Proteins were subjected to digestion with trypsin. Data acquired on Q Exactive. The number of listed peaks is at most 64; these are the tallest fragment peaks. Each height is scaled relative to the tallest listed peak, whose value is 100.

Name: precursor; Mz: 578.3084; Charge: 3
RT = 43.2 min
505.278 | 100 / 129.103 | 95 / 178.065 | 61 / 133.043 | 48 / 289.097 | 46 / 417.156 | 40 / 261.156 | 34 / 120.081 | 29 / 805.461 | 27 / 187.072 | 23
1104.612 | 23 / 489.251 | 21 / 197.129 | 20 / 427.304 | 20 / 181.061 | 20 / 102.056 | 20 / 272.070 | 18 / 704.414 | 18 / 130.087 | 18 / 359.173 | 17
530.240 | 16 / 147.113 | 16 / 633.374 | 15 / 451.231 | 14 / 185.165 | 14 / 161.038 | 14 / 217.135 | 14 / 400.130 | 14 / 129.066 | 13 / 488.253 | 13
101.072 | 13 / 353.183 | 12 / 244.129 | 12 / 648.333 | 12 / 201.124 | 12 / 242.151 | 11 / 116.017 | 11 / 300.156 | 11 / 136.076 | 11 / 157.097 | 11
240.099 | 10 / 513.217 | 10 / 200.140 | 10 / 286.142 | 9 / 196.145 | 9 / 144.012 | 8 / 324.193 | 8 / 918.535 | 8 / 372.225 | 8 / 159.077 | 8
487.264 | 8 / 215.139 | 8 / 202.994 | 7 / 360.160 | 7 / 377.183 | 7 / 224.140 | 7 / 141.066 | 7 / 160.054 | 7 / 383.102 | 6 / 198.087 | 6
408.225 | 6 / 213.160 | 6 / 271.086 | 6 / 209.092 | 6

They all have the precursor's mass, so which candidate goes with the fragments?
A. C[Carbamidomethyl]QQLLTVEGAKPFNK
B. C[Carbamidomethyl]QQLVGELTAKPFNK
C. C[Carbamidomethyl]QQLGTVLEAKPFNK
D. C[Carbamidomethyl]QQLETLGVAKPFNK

(B)

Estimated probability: 0.99
Explained peaks: 101.072 Imm-Q | 102.056 Imm-E | 120.081 Imm-F | 129.103 y1-H2O | 130.087 y1-NH3 | 133.043 a1 | 147.113 y1 | 157.097 int VG | 159.077 int GE-CO | 185.165 int LV-CO | 187.072 int GE | 197.129 int LT-H2O | 200.140 int AK | 213.160 int LV | 215.139 int LT | 242.151 int QL | 244.129 y2-NH3 | 261.156 y2 | 271.086 b2-H2O | 272.070 b2-NH3 | 286.142 int VGE | 289.097 b2 | 300.156 int GEL | 359.173 int PFN | 400.130 b3-NH3 | 408.225 y3 | 417.156 b3 | 487.264 y4-H2O | 488.253 y4-NH3 | 505.278 y4 | 513.217 b4-NH3 | 530.240 b4 | 633.374 y5 | 704.414 y6 | 805.461 y7 | 918.535 y8 | 1104.612 y10